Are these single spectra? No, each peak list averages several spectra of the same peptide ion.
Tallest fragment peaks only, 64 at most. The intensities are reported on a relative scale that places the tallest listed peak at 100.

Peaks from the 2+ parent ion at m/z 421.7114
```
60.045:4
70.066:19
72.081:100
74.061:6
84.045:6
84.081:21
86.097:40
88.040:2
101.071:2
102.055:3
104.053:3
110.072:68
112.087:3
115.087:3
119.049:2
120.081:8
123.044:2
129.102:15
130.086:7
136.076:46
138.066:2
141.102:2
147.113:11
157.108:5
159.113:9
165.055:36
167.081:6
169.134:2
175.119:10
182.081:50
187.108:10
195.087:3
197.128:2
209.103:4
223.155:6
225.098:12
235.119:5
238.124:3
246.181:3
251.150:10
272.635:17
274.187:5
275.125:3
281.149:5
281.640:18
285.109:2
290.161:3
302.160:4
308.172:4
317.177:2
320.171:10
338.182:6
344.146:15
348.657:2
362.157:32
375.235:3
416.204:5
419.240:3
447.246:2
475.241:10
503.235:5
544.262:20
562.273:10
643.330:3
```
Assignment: SHHISVY
Estimated confidence: 98%
Mods: none | Chemical formula: C38H55N11O11 | Monoisotopic mass: 841.4083 Da | Matched intensity: 69% | Backbone bonds with an ion: 5 of 6 | Species: Escherichia coli | Residues whose order the peaks leave open: S1-H2
Matched peaks: a1 at 60.045, immonium V at 72.081, immonium L/I at 86.097, immonium H at 110.072, immonium Y at 136.076, int. SV-CO at 159.113, y1 at 182.081, int. SV at 187.108, int. HI-CO at 223.155, b2 at 225.098, b4++ at 238.124, int. HI at 251.150, b5-H2O++ at 272.635, int. HH at 275.125, y2 at 281.149, b5++ at 281.640, int. HIS-H2O at 320.171, int. HIS at 338.182, b3-H2O at 344.146, b3 at 362.157, a4 at 447.246, b4 at 475.241, b5-H2O at 544.262, b5 at 562.273, b6-H2O at 643.330

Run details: The biological material was derived from Escherichia coli. Method used for fragmentation: HCD.